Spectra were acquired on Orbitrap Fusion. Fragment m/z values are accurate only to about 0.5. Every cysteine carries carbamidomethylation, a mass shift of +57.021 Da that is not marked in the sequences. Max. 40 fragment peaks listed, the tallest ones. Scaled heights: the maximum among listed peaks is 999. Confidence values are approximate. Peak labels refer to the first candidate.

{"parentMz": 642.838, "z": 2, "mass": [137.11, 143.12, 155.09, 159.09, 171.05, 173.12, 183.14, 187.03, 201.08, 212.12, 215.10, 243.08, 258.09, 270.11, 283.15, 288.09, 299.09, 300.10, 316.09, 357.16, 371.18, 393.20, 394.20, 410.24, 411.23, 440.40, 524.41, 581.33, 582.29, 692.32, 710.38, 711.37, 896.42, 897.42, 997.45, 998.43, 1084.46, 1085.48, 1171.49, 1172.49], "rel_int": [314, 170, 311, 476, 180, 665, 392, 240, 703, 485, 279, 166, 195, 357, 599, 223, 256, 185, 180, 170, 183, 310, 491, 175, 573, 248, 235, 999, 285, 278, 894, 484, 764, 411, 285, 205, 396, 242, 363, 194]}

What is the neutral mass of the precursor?
With 1.00728 as the proton mass, (m/z − 1.00728) × 2 = 1283.661 Da.

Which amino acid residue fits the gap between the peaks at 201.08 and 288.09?
Between the peaks lies a gap of 87.01, matching serine (S), for which the residue mass is 87.03.

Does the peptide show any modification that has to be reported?
Modified: yes (a heavy SILAC label on K12).

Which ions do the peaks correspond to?
155.09: y1; 212.12: y2; 283.15: y3; 411.23: y4; 524.41: y5; 581.33: y6; 710.38: y7; 896.42: y8; 997.45: y9; 1084.46: y10; 1171.49: y11; 201.08: b2; 288.09: b3; 137.11: y1-H2O; 393.20: y4-H2O; 394.20: y4-NH3; 692.32: y7-H2O; 183.14: b2-H2O; 270.11: b3-H2O; 371.18: b4-H2O; 173.12: a2; 159.09: immonium W; 582.29: y6+i; 711.37: y7+i; 897.42: y8+i; 998.43: y9+i; 1085.48: y10+i; 1172.49: y11+i

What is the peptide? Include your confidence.
- LSSTWEGIQAGK[+8.0142], probability 0.99

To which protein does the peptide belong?
Transaldolase (TALDO1, P37837), residues 143 to 154.

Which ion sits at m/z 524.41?
The ion observed at m/z 524.41 is y5. It represents the last 5 residues (IQAGK), charge 1+.

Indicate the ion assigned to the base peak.
For m/z 581.33, the assignment is y6: the last 6 residues (GIQAGK), charge 1+.